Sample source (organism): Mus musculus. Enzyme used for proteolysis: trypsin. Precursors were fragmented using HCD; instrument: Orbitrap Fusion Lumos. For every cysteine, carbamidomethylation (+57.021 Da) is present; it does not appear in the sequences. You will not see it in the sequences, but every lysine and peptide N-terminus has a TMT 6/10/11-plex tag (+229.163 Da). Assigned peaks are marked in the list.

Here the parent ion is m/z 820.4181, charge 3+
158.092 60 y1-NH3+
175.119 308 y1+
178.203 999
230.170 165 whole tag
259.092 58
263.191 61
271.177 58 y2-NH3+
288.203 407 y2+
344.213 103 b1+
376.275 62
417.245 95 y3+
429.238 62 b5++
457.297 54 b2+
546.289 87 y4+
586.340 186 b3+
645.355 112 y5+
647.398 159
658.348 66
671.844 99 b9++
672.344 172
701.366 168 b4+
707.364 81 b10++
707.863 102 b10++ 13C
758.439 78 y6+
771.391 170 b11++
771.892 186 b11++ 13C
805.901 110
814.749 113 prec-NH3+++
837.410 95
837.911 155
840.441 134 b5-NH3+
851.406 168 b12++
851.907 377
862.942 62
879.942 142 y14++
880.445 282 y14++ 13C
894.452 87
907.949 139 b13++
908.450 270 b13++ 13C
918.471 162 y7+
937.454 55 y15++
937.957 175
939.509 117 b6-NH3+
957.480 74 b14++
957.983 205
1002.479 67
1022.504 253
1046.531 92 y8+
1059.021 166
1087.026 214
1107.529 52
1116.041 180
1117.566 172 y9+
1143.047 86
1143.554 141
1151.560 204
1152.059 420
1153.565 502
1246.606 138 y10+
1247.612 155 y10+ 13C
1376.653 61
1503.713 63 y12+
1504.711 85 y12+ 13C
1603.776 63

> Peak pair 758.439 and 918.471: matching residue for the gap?
A difference of 160.032 is observed; it matches cysteine (C) with carbamidomethylation, residue mass 160.031.

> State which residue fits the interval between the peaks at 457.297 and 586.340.
Gap: 129.043 | Match: glutamate (E) | Residue mass: 129.043

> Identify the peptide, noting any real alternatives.
NIEDRVQEEAQCLVEELR
Chance of being right: 0.99
Competing matches: none close

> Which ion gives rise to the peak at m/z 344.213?
m/z 344.213 is labelled b1+, which refers to the first residue (N), charge 1+.

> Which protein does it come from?
Cytochrome P450 2C39 (Cyp2c39, P56656), residues 140 to 157 (shared; other genes: 1).